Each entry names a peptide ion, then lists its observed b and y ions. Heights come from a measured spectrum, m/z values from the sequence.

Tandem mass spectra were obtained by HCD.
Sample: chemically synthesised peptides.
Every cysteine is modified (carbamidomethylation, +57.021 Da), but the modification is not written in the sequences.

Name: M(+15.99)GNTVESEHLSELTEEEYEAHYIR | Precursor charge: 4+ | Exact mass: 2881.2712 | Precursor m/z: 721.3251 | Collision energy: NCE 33
#m/e	Height	assignment
175.119	45	y1
205.064	61	b2
288.203	28	y2
294.666	30	y4^2
319.107	29	b3
330.185	23	y5^2
394.706	14	y6^2
420.155	14	b4
451.266	74	y3
476.238	37	y7^2
501.203	20	b9^2
519.223	4	b5
540.759	19	y8^2
588.325	81	y4
605.280	21	y9^2
648.266	7	b6
659.362	100	y5
665.783	7	b12^2
669.802	15	y10^2
673.653	17	y16^3
720.326	36	y11^2
745.678	11	y18^3
776.868	17	y12^2
788.405	93	y6
821.715	14	y20^3
841.389	10	y13^2
855.398	13	y21^3
884.905	30	y14^2
893.412	6	y22^3
912.419	6	y23^3
941.447	19	y15^2
951.468	73	y7
1009.976	8	y16^2
1182.535	9	y19^2
1209.553	29	y9
1338.596	21	y10
1339.615	16	y22^2
1439.644	20	y11

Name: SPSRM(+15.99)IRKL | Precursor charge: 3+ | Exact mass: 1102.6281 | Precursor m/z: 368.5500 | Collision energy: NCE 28
#m/e	Height	assignment
132.102	2	y1
185.092	6	b2
260.197	3	y2
416.298	2	y3
416.763	3	y6^2
422.727	2	b7^2
460.279	82	y7^2
486.774	10	b8^2
508.805	100	y8^2
529.382	2	y4

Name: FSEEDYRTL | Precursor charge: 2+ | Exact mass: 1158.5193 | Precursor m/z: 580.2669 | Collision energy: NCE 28
#m/e	Height	assignment
132.102	3	y1
233.150	8	y2
235.108	43	b2
334.174	1	y5^2
364.150	6	b3
389.251	18	y3
398.695	1	y6^2
463.217	2	y7^2
464.196	2	b7^2
493.193	4	b4
506.733	4	y8^2
514.720	2	b8^2
552.314	64	y4
608.220	3	b5
667.341	52	y5
796.384	70	y6
925.426	100	y7
927.384	5	b7
1012.458	88	y8
1028.432	1	b8

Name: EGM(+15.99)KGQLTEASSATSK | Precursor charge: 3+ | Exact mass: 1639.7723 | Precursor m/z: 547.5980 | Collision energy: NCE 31
#m/e	Height	assignment
147.113	8	y1
187.071	3	b2
234.145	12	y2
290.650	4	y6^2
324.145	2	b6^2
326.169	2	y7^2
335.193	16	y3
380.687	4	b7^2
406.230	12	y4
431.210	8	b8^2
441.214	5	y9^2
493.262	29	y5
495.732	2	b9^2
580.294	75	y6
647.282	19	b6
651.331	100	y7
654.344	5	y13^2
727.861	4	y14^2
756.372	6	y15^2
760.366	10	b7
780.373	86	y8
861.413	4	b8
881.421	38	y9
994.505	5	y10